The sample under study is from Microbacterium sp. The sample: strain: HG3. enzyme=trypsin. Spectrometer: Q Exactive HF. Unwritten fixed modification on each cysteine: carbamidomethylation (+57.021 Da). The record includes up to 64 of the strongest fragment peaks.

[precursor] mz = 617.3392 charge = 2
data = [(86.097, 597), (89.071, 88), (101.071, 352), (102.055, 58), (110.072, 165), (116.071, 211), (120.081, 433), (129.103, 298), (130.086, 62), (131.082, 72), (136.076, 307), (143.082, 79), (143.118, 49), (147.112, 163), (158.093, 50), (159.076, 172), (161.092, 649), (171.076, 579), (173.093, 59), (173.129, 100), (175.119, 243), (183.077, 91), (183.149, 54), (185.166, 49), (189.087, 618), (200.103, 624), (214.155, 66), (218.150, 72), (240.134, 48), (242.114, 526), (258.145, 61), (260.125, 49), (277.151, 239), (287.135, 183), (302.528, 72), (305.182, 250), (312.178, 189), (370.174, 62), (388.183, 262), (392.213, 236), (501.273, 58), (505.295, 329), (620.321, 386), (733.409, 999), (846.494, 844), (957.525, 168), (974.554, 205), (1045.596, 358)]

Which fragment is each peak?
- 147.112: y1
- 218.150: y2
- 305.182: y3
- 392.213: y4
- 505.295: y5
- 620.321: y6
- 733.409: y7
- 846.494: y8
- 974.554: y9
- 1045.596: y10
- 189.087: b2
- 260.125: b3
- 388.183: b4
- 501.273: b5
- 129.103: y1-H2O
- 130.086: y1-NH3
- 957.525: y9-NH3
- 171.076: b2-H2O
- 242.114: b3-H2O
- 370.174: b4-H2O
- 161.092: a2
- 131.082: SA-CO internal
- 159.076: SA internal
- 200.103: AQ internal
- 287.135: SAQ internal
- 86.097: imm L/I
- 101.071: imm Q

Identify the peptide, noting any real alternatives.
TSAQIIDLSSAK
Reliability: firm
Other possibilities: -

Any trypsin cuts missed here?
No missed sites.

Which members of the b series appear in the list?
b2, b3, b4 and b5.